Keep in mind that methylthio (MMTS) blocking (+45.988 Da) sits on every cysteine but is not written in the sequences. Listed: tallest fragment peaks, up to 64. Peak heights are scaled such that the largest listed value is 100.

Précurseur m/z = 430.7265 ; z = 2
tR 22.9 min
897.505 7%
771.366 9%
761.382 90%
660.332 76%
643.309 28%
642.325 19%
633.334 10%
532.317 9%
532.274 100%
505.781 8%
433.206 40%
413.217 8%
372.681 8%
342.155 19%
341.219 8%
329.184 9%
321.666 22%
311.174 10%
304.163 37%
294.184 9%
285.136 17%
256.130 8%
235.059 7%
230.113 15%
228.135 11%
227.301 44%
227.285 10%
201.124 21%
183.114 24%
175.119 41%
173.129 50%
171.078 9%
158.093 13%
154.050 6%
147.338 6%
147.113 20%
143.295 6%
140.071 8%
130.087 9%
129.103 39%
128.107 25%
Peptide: VTQVEER (confidence 0.99)
PTMs: none
Precursor mass error: -1.7 ppm
Intensity explained: 67%
Measured neutral mass: 859.438 Da
Order not fixed by the main ion series: none
What each peak is: 158.093 is y1-NH3, 173.129 is a2, 175.119 is y1, 183.114 is b2-H2O, 201.124 is b2, 228.135 is internal QV, 230.113 is internal TQ, 304.163 is y2, 311.174 is b3-H2O, 321.666 is y5-H2O++, 329.184 is b3, 372.681 is y6-NH3++, 433.206 is y3, 532.274 is y4, 642.325 is y5-H2O, 643.309 is y5-NH3, 660.332 is y5, 761.382 is y6

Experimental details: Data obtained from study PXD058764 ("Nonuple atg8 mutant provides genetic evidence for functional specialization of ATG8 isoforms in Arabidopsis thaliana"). The sample originates from Arabidopsis thaliana. Sample conditions: strain: Col-0; material: seedlings, 7-day-old; extract: streptavidin pull-down of biotinylated proteins, on-bead trypsin digest. Protease: trypsin. Instrument: Orbitrap Exploris 480 (fragmentation by HCD).